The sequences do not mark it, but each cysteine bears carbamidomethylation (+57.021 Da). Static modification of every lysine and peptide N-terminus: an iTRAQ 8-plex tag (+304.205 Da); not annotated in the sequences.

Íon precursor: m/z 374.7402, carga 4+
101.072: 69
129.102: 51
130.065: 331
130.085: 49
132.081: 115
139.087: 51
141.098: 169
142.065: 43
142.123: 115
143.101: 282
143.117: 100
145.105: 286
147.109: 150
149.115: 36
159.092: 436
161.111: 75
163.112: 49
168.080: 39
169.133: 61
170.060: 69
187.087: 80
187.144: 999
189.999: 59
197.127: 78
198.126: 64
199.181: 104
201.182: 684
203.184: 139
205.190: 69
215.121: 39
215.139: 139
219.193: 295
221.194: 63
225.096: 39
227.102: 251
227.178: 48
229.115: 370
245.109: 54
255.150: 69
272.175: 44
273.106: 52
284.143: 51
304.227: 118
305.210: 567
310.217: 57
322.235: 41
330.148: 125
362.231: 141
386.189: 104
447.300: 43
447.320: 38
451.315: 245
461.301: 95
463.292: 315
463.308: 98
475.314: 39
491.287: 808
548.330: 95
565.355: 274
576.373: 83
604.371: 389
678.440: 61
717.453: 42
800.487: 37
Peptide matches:
#1 WLITLNK [secure, 99%]
Mods: only the fixed ones | Chemical formula: C57[13C]14H118N16[15N]2O16 | Monoisotopic mass: 1494.9384 Da | Error: -4.4 ppm | Protein match: Eukaryotic translation initiation factor 4E (Eif4e, P63073) | Taxon: Mus musculus | Observed mass: 1494.932 Da
Peaks accounted for:
- imm(W), 159.092
- intact tag, 305.210
- y_1, 451.315
- a_1, 463.292
- b_1, 491.287
- y_2-NH3, 548.330
- y_2, 565.355
- a_2, 576.373
- b_2, 604.371
- y_3, 678.440
- b_3, 717.453
- b_4-H2O, 800.487

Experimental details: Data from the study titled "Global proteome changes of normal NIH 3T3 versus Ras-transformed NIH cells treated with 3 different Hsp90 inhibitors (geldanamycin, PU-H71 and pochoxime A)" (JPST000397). Source species: Mus musculus. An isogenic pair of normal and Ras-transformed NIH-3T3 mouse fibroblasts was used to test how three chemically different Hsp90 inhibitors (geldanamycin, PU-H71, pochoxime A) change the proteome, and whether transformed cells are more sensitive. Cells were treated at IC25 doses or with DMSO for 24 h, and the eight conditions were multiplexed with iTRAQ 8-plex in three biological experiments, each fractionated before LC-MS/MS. Conditions of this sample: material: cultured fibroblast cells; time: 24 h treatment; medium: DMEM with 10% fetal bovine serum; mixed in run: normal NIH-3T3 and Ras-transformed NIH-3T3 cells treated with vehicle (DMSO), geldanamycin, PU-H71 or pochoxime A. Digestion of the proteins employed trypsin. Acquired on TripleTOF 5600.